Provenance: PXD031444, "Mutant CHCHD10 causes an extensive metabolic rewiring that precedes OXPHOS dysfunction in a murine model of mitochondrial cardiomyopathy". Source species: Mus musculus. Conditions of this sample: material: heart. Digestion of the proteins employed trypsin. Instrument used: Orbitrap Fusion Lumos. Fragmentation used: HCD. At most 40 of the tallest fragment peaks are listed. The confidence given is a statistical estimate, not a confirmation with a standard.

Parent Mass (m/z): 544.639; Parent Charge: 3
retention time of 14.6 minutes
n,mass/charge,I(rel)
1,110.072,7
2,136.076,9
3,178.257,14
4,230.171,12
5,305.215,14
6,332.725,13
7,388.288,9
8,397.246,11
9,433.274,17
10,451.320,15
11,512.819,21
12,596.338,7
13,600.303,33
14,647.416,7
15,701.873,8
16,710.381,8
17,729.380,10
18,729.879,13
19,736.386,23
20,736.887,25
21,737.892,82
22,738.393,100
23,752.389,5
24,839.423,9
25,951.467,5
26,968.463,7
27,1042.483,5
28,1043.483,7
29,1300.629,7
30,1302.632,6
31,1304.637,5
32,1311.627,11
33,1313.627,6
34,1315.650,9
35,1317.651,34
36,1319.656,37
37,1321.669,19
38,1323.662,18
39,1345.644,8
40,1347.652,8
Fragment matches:
* 451.320 = y1 +K[TMTpro]
* 332.725 = y3(2+) +GR
* 397.246 = y4(2+) +E
* 433.274 = b1 +[TMTpro]-Q
* 596.338 = b2 +Y
* 710.381 = b3 +N
* 839.423 = b4 +E
* 968.463 = b5 +E
* 647.416 = y3-NH3
* 136.076 = Y immonium
* 305.215 = intact tag
Possible sequences:
- [TMTpro]-QYNEEGRK[TMTpro] (prob. 99%)
Chemical formula: C58[13C]14H116N16[15N]4O22
Matched intensity: 18%
From protein: Heterogeneous nuclear ribonucleoprotein U-like protein 1 (Hnrnpul1, Q8VDM6)
Position in protein: 594-601
Order not fixed by the main ion series: G6-R7